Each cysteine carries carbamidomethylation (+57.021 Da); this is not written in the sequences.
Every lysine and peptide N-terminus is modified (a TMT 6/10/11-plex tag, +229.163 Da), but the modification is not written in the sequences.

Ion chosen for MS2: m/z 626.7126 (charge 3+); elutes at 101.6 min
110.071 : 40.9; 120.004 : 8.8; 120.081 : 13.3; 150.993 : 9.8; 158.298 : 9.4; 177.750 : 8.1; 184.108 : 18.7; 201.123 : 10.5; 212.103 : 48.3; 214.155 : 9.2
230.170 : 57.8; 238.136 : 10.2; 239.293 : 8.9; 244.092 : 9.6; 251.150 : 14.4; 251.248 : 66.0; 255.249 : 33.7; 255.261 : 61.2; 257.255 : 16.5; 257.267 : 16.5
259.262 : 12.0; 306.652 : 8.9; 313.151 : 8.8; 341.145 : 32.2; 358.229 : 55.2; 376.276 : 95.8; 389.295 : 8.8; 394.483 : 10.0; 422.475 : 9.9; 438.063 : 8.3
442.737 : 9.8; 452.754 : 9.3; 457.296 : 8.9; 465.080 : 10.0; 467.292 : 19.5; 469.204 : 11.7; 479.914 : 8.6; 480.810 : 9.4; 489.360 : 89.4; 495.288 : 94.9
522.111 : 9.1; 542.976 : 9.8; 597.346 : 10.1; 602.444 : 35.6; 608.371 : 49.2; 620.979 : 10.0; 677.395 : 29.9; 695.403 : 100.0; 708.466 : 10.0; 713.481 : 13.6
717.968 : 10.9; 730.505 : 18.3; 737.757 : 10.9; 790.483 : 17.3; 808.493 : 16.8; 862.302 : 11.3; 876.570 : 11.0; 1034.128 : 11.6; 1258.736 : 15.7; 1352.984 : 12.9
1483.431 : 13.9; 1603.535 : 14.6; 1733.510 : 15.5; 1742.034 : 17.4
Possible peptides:
* QHLSIPNEQIIK: 0.99
Modified residues: only the fixed ones; Calculated monoisotopic mass: 1877.1140 Da; Error: +1.0 ppm; Explained intensity: 60%; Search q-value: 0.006; Species: Mytilus galloprovincialis; Neutral mass: 1877.116 Da; Stretches of unproven order: P6-E8
Explained peaks: 695.403 (b4); 376.276 (y1); 495.288 (b2); 489.360 (y2); 230.170 (tag ion); 358.229 (b1); 608.371 (b3); 212.103 (int PN); 110.071 (H immonium); 602.444 (y3); 341.145 (int PNE); 677.395 (b4-H2O); 467.292 (a2); 184.108 (int PN-CO); 730.505 (y4); 790.483 (b5-H2O); 808.493 (b5); 251.150 (int HL); 713.481 (y4-NH3); 469.204 (int PNEQ); 201.123 (int LS); 244.092 (int NE)

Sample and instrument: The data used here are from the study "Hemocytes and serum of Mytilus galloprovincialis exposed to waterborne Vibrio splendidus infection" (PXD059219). Taxon: Mytilus galloprovincialis. The proteins were cleaved with trypsin. Run on LTQ Orbitrap Elite.